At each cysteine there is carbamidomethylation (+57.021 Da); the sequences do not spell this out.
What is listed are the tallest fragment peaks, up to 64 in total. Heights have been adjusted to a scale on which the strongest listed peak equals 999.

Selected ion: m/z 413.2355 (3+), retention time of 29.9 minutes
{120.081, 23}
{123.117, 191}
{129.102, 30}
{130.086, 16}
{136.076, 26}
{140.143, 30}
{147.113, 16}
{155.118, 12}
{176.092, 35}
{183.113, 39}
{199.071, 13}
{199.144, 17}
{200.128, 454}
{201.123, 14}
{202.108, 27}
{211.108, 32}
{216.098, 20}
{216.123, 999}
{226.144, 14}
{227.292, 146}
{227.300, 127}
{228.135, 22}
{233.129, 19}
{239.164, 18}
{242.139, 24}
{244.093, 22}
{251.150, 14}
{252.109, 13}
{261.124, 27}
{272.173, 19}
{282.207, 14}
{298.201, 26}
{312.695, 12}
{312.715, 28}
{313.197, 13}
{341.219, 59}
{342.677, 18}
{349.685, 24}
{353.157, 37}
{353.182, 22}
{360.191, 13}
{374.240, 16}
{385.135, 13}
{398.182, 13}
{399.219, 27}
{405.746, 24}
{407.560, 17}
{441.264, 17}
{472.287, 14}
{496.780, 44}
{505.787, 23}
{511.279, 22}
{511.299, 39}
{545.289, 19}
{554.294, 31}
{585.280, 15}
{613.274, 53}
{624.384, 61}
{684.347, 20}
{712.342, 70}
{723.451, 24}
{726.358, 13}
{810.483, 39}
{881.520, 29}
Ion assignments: 147.113 -> y1 +K, 374.240 -> y3 +NL, 511.299 -> y4 +H, 624.384 -> y5 +L, 312.695 -> y5^2+, 723.451 -> y6 +V, 810.483 -> y7 +S, 405.746 -> y7^2+, 881.520 -> y8 +A, 441.264 -> y8^2+, 505.787 -> y9^2+ +E, 228.135 -> b2 +LN, 129.102 -> y1-H2O, 130.086 -> y1-NH3, 496.780 -> y9-H2O^2+, 554.294 -> y10-NH3^2+, 211.108 -> b2-NH3, 407.560 -> prec-NH3^3+
Putative IDs: {"LNEASVLHNLK": "90%"}
Modified residues: none | Molecular formula: C54H92N16O17 | Precursor error: +1.6 ppm | Explained intensity: 15% | Bond coverage: 8 of 10 | Order not fixed by the main ion series: L1-N2, N9-L10

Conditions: Species sampled: Homo sapiens. The proteins underwent trypsin digestion. The instrument in this experiment was Orbitrap Exploris 480; ions were fragmented by HCD.